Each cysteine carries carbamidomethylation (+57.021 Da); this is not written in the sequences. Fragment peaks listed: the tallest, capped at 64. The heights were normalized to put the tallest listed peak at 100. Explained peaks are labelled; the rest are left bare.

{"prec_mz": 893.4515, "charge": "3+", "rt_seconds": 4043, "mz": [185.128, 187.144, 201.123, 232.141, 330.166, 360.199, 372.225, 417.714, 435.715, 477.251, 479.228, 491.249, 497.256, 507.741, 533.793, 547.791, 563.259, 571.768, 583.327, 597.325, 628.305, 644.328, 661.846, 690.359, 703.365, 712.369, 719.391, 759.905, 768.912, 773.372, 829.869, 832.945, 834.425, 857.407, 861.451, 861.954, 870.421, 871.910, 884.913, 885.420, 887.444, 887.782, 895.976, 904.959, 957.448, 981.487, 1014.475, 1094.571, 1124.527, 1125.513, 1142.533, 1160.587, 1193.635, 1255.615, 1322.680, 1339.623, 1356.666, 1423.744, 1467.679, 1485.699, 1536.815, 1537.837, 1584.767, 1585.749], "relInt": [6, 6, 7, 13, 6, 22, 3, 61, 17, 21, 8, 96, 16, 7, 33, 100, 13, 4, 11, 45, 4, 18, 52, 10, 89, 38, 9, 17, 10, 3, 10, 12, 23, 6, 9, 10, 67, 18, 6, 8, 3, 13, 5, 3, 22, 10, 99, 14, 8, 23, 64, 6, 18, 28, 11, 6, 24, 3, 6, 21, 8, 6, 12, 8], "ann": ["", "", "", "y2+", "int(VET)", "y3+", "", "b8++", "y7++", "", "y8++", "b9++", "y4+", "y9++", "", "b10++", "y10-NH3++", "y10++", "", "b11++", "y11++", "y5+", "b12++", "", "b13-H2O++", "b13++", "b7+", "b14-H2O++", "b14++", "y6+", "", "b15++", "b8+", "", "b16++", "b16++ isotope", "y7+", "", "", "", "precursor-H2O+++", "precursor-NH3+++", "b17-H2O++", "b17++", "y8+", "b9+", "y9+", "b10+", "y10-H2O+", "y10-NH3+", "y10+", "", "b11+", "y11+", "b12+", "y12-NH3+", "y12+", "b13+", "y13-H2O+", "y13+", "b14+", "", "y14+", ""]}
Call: RPLGSAHDFLVETLQGSPEFHQGR (99%)
PTMs: none
Calculated mass: 2677.3361 Da
Precursor mass error: -1.3 ppm
Cleavages seen: 16 of 23
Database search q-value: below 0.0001
Protein match: Uncharacterized protein (MXAN_0144, Q1DFZ6)
Protein positions: 300-323
Protein's organism: Myxococcus xanthus
Order not shown by the fragments: R1-H7, G23-R24

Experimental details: The material is from Myxococcus xanthus DK 1622. Conditions of this sample: strain: DK1622 derivative. The proteins were cleaved with trypsin. Measured on Q Exactive.